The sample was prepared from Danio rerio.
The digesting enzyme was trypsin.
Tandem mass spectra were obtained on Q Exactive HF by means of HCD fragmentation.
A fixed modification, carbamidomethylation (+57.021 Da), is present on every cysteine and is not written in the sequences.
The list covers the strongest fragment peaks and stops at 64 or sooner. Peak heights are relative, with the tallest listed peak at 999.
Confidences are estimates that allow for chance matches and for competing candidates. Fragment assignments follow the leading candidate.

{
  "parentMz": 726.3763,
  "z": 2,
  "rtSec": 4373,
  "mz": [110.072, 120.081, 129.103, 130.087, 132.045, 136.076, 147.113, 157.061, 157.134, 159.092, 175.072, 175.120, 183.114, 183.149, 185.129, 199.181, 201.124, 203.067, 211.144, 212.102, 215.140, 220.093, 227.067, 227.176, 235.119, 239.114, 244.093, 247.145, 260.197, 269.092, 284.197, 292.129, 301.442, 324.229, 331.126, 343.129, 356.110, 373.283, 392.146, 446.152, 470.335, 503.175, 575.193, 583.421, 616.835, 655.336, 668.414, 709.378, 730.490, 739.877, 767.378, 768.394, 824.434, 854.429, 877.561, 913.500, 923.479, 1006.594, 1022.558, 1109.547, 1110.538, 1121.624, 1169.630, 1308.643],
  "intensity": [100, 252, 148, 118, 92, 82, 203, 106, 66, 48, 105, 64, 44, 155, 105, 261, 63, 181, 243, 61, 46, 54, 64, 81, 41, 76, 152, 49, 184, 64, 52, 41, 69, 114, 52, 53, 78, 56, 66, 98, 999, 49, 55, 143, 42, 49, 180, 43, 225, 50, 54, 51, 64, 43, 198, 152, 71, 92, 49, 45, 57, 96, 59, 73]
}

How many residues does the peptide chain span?
Residues: 12.

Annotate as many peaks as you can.
y(1) 147.113; y(2) 260.197; y(3) 373.283; y(4) 470.335; y(5) 583.421; y(6) 730.490; y(7) 877.561; y(8) 1006.594; y(9) 1121.624; b(2) 203.067; b(3) 331.126; b(4) 446.152; b(5) 575.193; y(1)-H2O 129.103; y(1)-NH3 130.087; y(10)-NH3²⁺ 616.835; a(2) 175.072; int(IP-CO) 183.149; int(LI-CO) 199.181; int(IP) 211.144; int(LI) 227.176; int(DQ) 244.093; int(IPL) 324.229; int(DEF) 392.146; Imm-F 120.081

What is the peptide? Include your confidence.
1. SDQDEFFIPLIK: almost certain

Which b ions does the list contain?
b2, b3, b4 and b5.